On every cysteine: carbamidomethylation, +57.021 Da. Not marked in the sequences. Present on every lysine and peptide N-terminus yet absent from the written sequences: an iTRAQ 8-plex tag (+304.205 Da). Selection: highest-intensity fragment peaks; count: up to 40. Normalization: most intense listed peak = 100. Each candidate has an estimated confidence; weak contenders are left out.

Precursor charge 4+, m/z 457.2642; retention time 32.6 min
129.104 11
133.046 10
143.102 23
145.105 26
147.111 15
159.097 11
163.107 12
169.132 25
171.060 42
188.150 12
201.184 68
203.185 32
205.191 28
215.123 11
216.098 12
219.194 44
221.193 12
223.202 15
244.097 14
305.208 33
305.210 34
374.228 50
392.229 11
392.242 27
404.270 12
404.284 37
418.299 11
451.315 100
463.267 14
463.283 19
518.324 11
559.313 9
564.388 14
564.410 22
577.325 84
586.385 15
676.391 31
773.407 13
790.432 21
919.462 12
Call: SANVNEFPVLK
Confidence in the match: 0.90
PTMs: only the fixed ones | Precursor error: -15.4 ppm | Explained intensity: 37% | Cleavages seen: 8 of 10 | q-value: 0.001 | Source protein: Exportin-2 (CSE1L, A0ABI7ZRW1) | Taxon: Felis catus | Order not shown by the fragments: F7-V9
Fragment matches:
  305.21 tag ion
  392.24 b1
  451.32 y1
  463.28 b2
  559.31 b3-H2O
  564.41 y2
  577.33 b3
  676.39 b4
  773.41 b5-NH3
  790.43 b5
  919.46 b6

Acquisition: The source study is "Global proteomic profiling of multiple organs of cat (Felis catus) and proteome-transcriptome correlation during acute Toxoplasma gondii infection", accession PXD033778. The material is from Felis catus. The sample: time: 7 days post-infection. Protease: trypsin. The instrument was TripleTOF 5600.